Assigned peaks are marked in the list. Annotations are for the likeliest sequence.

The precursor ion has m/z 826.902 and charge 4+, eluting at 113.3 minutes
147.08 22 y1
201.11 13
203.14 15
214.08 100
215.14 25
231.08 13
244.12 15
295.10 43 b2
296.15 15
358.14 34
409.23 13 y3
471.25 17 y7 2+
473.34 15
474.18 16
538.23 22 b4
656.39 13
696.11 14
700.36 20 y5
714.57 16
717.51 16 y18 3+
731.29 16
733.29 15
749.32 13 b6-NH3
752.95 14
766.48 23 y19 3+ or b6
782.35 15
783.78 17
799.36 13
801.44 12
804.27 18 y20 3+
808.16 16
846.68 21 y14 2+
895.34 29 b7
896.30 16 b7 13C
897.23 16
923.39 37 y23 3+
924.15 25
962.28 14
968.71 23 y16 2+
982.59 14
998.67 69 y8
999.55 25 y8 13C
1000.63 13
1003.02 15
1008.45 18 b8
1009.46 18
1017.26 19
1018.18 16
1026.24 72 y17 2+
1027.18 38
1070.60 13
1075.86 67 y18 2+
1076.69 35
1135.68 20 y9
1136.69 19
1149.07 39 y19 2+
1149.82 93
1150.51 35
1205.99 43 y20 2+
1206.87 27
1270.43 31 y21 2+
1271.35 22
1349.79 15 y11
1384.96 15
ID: FM(ox)QDPMEIFVDDETKLTLHGLQQYYVK
ID confidence: 98%
PTMs: oxidation on M2; Elemental formula: C150H226N34O46S2; Bond coverage: 16 of 26; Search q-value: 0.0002; Order not fixed by the main ion series: F1-M2, Q3-D4, P5-M6, D12-E13, T14-L16, T17-L18, L21-Q22, Q23-Y24, Y25-V26

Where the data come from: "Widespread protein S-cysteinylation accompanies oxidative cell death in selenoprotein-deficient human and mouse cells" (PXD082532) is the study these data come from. Organisms in this study: Homo sapiens and Mus musculus. In situ TCA precipitation, lysis with NEM thiol blocking, acetone re-precipitation, in-gel trypsin digestion; C18 nanoLC 130-min gradient, Orbitrap Fusion Lumos with FAIMS (-40/-55/-70 V), DDA with HCD and ion-trap MS2. The sample: extract: in-gel tryptic digest. Digestion was done with trypsin. Fragmentation was carried out by HCD, with Orbitrap Fusion Lumos as the instrument. Low-resolution MS/MS; allow 0.5 m/z on fragment masses.